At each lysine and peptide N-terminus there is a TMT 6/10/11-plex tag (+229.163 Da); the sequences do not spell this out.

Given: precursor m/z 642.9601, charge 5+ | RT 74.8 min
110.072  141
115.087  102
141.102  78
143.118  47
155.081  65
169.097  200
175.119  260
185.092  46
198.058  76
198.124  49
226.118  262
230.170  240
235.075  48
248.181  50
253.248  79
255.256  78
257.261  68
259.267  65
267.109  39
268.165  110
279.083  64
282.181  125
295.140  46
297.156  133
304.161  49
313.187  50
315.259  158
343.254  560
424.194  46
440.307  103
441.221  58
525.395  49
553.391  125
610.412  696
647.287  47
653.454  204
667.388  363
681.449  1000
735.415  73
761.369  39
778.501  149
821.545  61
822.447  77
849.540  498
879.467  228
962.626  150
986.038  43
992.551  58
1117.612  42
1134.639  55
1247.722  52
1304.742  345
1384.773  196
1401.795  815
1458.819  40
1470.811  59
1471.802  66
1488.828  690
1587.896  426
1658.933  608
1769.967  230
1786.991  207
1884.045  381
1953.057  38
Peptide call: LPLGAPALMM[Oxidation]SPQAVSPGLVRPDLLHER (toss-up, 55%); else LPLGAPALM[Oxidation]MSPQAVSPGLVRPDLLHER (toss-up, 45%)
Positional isomers that this scan does not fully resolve.
Fragment matches (top candidate): b5 (681.449); y12 (1401.795); b4 (610.412); y13 (1488.828); y15 (1658.933); b1 (343.254); b7 (849.540); y14 (1587.896); y17 (1884.045); y5 (667.388); y11 (1304.742); internal PQ (226.118); y1 (175.119); cleaved tag (230.170); y16-NH3 (1769.967); y7 (879.467); y16 (1786.991); a5 (653.454); internal AP (169.097); y12-NH3 (1384.773); a1 (315.259); b8 (962.626); b6 (778.501); H immonium (110.072); internal PQA (297.156); b3 (553.391); internal PAL (282.181); internal PLG (268.165); b2 (440.307); internal AP-CO (141.102); y13-NH3 (1471.802); internal PG (155.081); internal MM[Oxidation] (279.083); a7 (821.545); y13-H2O (1470.811); y3 (441.221); y9 (1134.639); y10 (1247.722); internal PQ-CO (198.124); y2 (304.161); a3 (525.395); internal M[Oxidation]S (235.075); internal PALMM[Oxidation]S (647.287); y3-NH3 (424.194); internal SP (185.092); y18++ (986.038); y9-NH3 (1117.612); internal HE (267.109); y18-H2O (1953.057)

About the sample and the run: The origin of the sample is Lathyrus oleraceus subsp. oleraceus. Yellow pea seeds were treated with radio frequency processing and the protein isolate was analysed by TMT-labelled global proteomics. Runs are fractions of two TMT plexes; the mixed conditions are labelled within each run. For digestion, trypsin was used. The experiment used Q Exactive as its mass spectrometer.